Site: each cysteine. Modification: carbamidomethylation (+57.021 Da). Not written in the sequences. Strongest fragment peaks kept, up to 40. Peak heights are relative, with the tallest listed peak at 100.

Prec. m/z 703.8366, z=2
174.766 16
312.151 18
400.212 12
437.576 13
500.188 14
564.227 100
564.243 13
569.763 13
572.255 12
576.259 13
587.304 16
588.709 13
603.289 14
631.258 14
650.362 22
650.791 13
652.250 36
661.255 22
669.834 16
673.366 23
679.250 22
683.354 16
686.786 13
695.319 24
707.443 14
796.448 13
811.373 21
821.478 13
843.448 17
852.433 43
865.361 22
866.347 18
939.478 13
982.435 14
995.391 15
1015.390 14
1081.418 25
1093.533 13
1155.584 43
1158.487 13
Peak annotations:
564.227: y4
679.250: y5
865.361: y7
1081.418: y9
843.448: b8
661.255: y5-H2O
695.319: p-NH3(2+)
Matches:
  VLISESVDPCCK	90%
Monoisotopic mass: 1405.6581 Da; Error: +0.4 ppm; Share of listed intensity explained: 29%; Bonds covered: 4 of 11

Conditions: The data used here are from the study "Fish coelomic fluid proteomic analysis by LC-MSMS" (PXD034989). Proteolysis: trypsin. Instrument = timsTOF Pro.